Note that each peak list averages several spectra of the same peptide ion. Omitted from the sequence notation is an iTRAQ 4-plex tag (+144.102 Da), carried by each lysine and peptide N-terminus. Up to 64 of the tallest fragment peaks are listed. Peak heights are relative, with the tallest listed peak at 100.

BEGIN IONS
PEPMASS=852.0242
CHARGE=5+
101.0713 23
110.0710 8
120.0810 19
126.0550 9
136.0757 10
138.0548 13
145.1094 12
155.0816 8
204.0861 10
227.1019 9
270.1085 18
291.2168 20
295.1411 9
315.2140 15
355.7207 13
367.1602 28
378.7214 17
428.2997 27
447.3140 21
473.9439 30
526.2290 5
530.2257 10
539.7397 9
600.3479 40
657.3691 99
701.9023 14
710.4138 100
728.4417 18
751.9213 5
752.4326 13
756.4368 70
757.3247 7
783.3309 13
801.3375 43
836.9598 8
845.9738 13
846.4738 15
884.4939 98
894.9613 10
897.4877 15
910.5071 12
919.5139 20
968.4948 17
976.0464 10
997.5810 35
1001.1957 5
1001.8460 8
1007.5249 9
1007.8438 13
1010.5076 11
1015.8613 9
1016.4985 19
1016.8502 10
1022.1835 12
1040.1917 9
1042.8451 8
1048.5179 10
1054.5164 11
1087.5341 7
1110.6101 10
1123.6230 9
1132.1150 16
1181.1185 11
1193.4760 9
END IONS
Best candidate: VALGDGVQLPPGDYSTT(+79.97)PGGTLFSTT(+79.97)PGGTRIIYDRK (uncertain, 50%); else VALGDGVQLPPGDYS(+79.97)TTPGGTLFSTT(+79.97)PGGTRIIYDRK (outside chance, 15%); else VALGDGVQLPPGDYST(+79.97)TPGGTLFSTT(+79.97)PGGTRIIYDRK (outside chance, 5%); else VALGDGVQLPPGDYSTT(+79.97)PGGTLFS(+79.97)TTPGGTRIIYDRK (outside chance, 5%); else none of these (outside chance, 25%)
Same sequence; the site is what is uncertain.
Fragment ions (first sequence):
| m/z | ion |
|---|---|
| 101.0713 | imm. Q |
| 120.0810 | imm. F |
| 136.0757 | imm. Y |
| 145.1094 | cleaved tag |
| 155.0816 | PG internal |
| 270.1085 | PGD internal |
| 291.2168 | y1 |
| 315.2140 | b2 |
| 367.1602 | PPGD internal |
| 428.2997 | b3 |
| 447.3140 | y2 |
| 473.9439 | y11+++ |
| 530.2257 | PPGDY internal |
| 600.3479 | b5 |
| 657.3691 | b6 |
| 701.9023 | y11-NH3++ |
| 710.4138 | y11++ |
| 728.4417 | a7 |
| 756.4368 | b7 |
| 845.9738 | y14-H3PO4++ |
| 846.4738 | y14-H3PO4++ M+1 |
| 884.4939 | b8 |
| 894.9613 | y14++ |
| 919.5139 | y15-H3PO4++ |
| 968.4948 | y15++ |
| 976.0464 | y16-H3PO4++ |
| 997.5810 | b9 |
| 1132.1150 | y20-H3PO4++ |
| 1181.1185 | y20++ |

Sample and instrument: Species: Mus musculus. The peptide ions were fragmented by HCD.